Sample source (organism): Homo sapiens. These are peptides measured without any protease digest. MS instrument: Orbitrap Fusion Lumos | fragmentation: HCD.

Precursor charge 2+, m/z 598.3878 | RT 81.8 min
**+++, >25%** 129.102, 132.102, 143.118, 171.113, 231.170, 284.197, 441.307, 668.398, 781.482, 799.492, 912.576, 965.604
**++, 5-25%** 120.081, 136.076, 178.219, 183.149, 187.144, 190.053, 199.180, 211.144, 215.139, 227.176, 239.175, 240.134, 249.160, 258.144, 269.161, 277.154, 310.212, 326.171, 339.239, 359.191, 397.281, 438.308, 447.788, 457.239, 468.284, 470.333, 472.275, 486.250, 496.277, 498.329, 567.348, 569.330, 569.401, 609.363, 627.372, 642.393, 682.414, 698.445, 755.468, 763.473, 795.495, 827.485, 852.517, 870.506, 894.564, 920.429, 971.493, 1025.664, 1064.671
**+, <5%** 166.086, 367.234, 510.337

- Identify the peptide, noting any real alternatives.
  #1 GLLLTEKPIVL (prob. 99%)

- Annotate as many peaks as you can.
  132.102  y1
231.170  y2
441.307  y4
569.401  y5
698.445  y6
799.492  y7
912.576  y8
1025.664  y9
171.113  b2
284.197  b3
397.281  b4
498.329  b5
627.372  b6
755.468  b7
852.517  b8
965.604  b9
1064.671  b10
781.482  y7-18
894.564  y8-18
447.788  y8-18(2+)
609.363  b6-18
143.118  a2
470.333  a5
183.149  int(PI-28)
187.144  int(LT-28)
199.180  int(LL-28)
211.144  int(PI)
215.139  int(LT)
227.176  int(LL)
240.134  int(EK-18)
258.144  int(EK)
310.212  int(PIV)
339.239  int(KPI)
359.191  int(TEK)
438.308  int(KPIV)
468.284  int(EKPI)
472.275  int(LTEK)

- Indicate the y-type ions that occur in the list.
  y1, y2, y4, y5, y6, y7, y8 and y9.